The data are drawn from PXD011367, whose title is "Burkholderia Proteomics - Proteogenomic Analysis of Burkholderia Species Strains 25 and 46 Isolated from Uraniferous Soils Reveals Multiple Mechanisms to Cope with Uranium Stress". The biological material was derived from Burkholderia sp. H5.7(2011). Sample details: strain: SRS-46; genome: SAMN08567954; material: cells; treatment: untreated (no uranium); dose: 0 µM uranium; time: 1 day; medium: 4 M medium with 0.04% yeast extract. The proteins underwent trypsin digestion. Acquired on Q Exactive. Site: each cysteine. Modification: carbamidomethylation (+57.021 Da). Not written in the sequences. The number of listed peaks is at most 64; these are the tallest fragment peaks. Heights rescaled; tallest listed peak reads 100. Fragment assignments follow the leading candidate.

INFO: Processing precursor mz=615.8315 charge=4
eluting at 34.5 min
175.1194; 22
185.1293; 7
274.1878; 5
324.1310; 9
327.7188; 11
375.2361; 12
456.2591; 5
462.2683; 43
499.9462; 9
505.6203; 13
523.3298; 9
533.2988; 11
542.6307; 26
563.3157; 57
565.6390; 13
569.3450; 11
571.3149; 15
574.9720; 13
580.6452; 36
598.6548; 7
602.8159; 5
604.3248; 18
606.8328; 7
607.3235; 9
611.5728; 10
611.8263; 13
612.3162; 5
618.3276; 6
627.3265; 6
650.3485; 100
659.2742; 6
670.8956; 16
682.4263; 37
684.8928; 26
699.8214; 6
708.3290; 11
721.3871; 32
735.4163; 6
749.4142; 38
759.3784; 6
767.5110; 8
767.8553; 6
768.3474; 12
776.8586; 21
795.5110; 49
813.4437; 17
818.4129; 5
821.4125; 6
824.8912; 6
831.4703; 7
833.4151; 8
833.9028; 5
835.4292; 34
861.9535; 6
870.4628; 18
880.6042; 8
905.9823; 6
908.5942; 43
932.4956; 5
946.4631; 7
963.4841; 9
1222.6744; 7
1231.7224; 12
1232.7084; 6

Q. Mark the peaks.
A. y1 175.12, b2 185.13, y2 274.19, internal HAD 324.13, y3 375.24, b4 456.26, y4 462.27, b13 3+ 499.95, b9 2+ 523.33, b14 3+ 542.63, y5 563.32, b5 569.35, b15 3+ 580.65, b16 3+ 604.32, precursor-NH3 4+ 611.57, precursor-NH3 4+ M+1 611.83, y6 650.35, b6 682.43, b12 2+ 684.89, y13-NH3 2+ 699.82, y13 2+ 708.33, y7 721.39, b13 2+ 749.41, a7 767.51, y14-H2O 2+ 767.86, y14-NH3 2+ 768.35, y14 2+ 776.86, b7 795.51, b14 2+ 813.44, y15-NH3 2+ 824.89, y8 835.43, b15-NH3 2+ 861.95, b15 2+ 870.46, a8 880.60, b16 2+ 905.98, b8 908.59, y9-NH3 946.46, y9 963.48, b11 1231.72

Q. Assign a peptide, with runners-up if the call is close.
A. ALDRILILHADHEQNASTSTVR, probability 99%

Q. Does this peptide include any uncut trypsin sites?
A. 1, namely after R4.